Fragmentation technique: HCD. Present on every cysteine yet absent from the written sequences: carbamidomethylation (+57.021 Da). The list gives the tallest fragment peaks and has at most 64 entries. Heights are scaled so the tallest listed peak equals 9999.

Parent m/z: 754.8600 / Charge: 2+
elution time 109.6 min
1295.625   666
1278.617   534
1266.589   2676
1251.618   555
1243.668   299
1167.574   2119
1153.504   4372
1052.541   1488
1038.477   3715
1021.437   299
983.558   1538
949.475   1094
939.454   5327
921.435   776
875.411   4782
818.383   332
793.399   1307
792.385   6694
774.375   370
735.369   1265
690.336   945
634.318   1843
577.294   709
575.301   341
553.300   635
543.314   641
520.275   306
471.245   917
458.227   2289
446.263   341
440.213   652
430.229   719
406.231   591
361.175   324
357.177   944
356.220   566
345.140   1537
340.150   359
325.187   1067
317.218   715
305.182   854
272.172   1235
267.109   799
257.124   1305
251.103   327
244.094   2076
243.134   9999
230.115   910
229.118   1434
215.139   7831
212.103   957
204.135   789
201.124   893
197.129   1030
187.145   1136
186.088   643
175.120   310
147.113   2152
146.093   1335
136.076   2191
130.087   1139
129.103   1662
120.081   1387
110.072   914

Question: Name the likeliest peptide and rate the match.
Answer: LEIDYGQDEEAVK (prob. 99%)

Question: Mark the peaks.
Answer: b2 243.13; a2 215.14; y8 875.41; y10 1153.50; y9 1038.48; y11 1266.59; Imm-Y 136.08; y1 147.11; QD internal 244.09; b5 634.32; y1-H2O 129.10; ID internal 229.12; y1-NH3 130.09; y6 690.34; b4 471.25; ID-CO internal 201.12; y3 317.22; GQ internal 186.09; b3 356.22; y4 446.26; y5 575.30; y7 818.38; y9-NH3 1021.44